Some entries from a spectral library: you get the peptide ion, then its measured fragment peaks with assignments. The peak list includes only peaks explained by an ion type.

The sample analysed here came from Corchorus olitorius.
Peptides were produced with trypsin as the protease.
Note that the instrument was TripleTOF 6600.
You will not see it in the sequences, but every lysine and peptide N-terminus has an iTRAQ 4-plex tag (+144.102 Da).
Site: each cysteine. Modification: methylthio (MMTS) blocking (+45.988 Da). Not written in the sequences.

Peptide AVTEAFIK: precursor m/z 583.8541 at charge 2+
120.080; 15 F immonium,
216.147; 35 b1,
291.211; 100 y1,
315.216; 33 b2,
398.255; 20 b3-H2O,
404.299; 15 y2,
545.299; 40 b4,
551.360; 15 y3,
598.328; 10 b5-H2O,
616.344; 40 b5,
751.434; 20 y5,
852.500; 20 y6,
1166.697; 30 parent
P(correct): 99%

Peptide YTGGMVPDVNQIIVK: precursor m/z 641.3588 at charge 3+
145.109; 26 intact tag,
274.184; 12 y1-NH3,
291.215; 80 y1,
308.175; 12 b1,
390.285; 56 y2,
503.364; 51 y3,
523.265; 55 b4,
616.440; 13 y4,
654.299; 100 b5,
753.368; 56 b6,
965.454; 19 b8
P(correct): 99%

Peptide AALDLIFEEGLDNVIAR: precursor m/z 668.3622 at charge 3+
120.082; 64 F immonium,
175.116; 3 y1,
246.158; 2 y2,
249.122; 2 int. FE-CO,
277.116; 3 int. FE,
287.189; 3 b2,
329.146; 2 int. DNV,
359.240; 2 y3,
372.271; 2 a3,
400.263; 3 b3,
515.297; 100 b4,
555.320; 2 y5-NH3,
572.346; 8 y5,
600.380; 3 a5,
628.380; 99 b5,
687.375; 9 y6,
741.470; 9 b6,
800.461; 1 y7,
857.485; 5 y8,
968.509; 1 y9-H2O,
986.514; 4 y9,
1097.556; 1 y10-H2O,
1115.563; 3 y10,
1262.659; 3 y11
P(correct): 90%